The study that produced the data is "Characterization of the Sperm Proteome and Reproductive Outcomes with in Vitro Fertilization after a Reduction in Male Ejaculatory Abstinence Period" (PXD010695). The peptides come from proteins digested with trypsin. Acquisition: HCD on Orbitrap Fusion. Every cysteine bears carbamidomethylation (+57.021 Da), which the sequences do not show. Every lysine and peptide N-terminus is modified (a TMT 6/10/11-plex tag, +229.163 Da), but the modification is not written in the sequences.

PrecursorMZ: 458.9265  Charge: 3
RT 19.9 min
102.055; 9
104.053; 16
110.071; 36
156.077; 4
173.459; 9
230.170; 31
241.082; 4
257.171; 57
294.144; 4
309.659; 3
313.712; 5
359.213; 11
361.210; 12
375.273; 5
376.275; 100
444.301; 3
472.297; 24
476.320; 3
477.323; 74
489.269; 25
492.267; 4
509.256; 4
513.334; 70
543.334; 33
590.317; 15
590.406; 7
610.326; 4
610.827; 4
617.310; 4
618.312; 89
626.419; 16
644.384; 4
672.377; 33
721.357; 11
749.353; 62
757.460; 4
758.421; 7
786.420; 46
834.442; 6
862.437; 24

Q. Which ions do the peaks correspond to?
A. y1 (376.275), y2 (513.334), y2^2+ (257.171), y3 (626.419), y3^2+ (313.712), y4 (757.460), b1 (361.210), b2 (489.269), b3 (618.312), b4 (749.353), b5 (862.437), a3 (590.317), a4 (721.357), a5 (834.442), imm. E (102.055), imm. M (104.053), imm. H (110.071), intact tag (230.170)

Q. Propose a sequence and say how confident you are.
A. MQEMLHK - 0.99

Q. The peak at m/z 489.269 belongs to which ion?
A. That peak, m/z 489.269, is b2: the first 2 residues (MQ), charge 1+.

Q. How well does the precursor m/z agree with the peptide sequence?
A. By calculation the m/z is 458.9261, which means an error of +0.8 ppm.

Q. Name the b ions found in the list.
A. b1, b2, b3, b4 and b5.